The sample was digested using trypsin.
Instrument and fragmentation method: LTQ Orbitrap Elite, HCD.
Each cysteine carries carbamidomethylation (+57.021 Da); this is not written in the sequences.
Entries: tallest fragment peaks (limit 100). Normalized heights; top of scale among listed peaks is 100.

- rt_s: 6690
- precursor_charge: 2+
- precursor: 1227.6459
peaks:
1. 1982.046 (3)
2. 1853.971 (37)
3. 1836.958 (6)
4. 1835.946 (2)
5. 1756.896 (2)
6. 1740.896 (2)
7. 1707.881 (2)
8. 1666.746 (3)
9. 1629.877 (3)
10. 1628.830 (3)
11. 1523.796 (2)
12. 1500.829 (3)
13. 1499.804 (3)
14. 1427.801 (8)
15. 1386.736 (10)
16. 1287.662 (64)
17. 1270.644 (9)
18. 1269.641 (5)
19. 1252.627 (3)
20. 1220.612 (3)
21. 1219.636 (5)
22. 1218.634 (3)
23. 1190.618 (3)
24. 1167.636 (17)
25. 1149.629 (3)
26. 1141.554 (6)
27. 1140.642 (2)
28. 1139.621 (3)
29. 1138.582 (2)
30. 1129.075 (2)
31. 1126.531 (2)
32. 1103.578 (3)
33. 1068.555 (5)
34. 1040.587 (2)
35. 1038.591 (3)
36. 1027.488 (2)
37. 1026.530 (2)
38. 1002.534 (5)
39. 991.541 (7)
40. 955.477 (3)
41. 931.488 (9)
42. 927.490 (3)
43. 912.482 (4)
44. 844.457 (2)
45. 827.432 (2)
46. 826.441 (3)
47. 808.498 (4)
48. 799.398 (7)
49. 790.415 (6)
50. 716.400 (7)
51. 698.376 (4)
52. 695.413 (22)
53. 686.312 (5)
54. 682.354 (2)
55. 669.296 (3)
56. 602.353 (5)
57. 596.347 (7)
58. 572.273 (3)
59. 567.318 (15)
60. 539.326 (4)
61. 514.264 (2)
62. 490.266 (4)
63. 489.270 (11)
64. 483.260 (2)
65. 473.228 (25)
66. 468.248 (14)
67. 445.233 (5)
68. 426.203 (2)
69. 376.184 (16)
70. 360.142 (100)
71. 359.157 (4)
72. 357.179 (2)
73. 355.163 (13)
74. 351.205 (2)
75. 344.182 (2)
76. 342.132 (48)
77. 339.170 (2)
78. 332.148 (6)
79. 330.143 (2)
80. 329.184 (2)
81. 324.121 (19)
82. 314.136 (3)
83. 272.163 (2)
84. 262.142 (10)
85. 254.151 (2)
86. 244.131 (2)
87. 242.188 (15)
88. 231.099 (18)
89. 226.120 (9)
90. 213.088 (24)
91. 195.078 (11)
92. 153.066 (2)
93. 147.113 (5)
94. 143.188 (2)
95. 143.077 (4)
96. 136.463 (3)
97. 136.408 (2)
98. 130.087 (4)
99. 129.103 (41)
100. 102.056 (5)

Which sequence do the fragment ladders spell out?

Neutral mass 2453.277 Da (precursor m/z 1227.6459, 2+).

Beginning at water plus a proton (19.018), read the y ions from the C-terminus:
y1 147.113: +128.095 = K
y2 262.142: +115.029 = D
y3 376.184: +114.042 = N
y4 489.270: +113.086 = L/I
y5 602.353: +113.083 = L/I
y6 716.400: +114.047 = N
y7 844.457: +128.057 = Q
y8 931.488: +87.031 = S
y9 1002.534: +71.046 = A
y10 1103.578: +101.044 = T
y11 1190.618: +87.040 = S
y12 1287.662: +97.044 = P
y13 1386.736: +99.074 = V
y14 1499.804: +113.068 = L/I
y16 1756.896: +257.092 = a gap, perhaps C(+57.02) + P, or E + Q
y18 1982.046: +225.150 = a gap, perhaps K + P
Delta mass, final y ion to intact peptide (MH+): 472.24 = an unassigned stretch

With a proton (1.007) as the starting point, the b ladder from the N-terminus reads:
b2 231.099: +230.092 = a gap, perhaps E + T, or M + V
b3 360.142: +129.043 = E
b4 473.228: +113.086 = L/I
b6 698.376: +225.148 = a gap, perhaps K + P
b7 826.441: +128.065 = Q
b8 955.477: +129.036 = E
b9 1068.555: +113.078 = L/I
b10 1167.636: +99.081 = V
b 1523.796: +356.160 = an unassigned stretch

Reading, N- to C-terminus: [gap 230.092]EL[gap 225.148]QELVPSTASQNLLNDK (unresolved stretches are given as masses). I and L are not distinguished.

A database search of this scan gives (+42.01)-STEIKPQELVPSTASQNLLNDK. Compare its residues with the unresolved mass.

(+42.01)-ST accounts for the 230.092 gap (calc. 230.090).
KP accounts for the 225.148 gap (calc. 225.148).
Calculated mass 2453.265 Da; observed 2453.277 Da.

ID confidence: 99%
Peaks accounted for:
102.06 a1
129.10 y1-18
130.09 y1-17
147.11 y1
213.09 b2-18
226.12 int. PQ
231.10 b2
242.19 int. IK
244.13 y2-18
262.14 y2
330.14 int. SQN
332.15 a3
342.13 b3-18
344.18 int. TEI
355.16 int. PQE
357.18 int. PSTA
359.16 y3-17
360.14 b3
376.18 y3
445.23 a4
468.25 int. PQEL
473.23 b4
483.26 int. KPQE
489.27 y4
567.32 int. PQELV
572.27 int. PSTASQ
602.35 y5
698.38 b6
716.40 y6
826.44 b7
827.43 y7-17
844.46 y7
927.49 y17^2+
931.49 y8
955.48 b8
991.54 y18^2+
1002.53 y9
1068.56 b9
1103.58 y10
1149.63 b10-18
1167.64 b10
1190.62 y11
1218.63 precursor-18^2+
1269.64 y12-18
1270.64 y12-17
1287.66 y12
1386.74 y13
1499.80 y14
1523.80 b14
1756.90 y16
1835.95 y17-18
1836.96 y17-17
1853.97 y17
1982.05 y18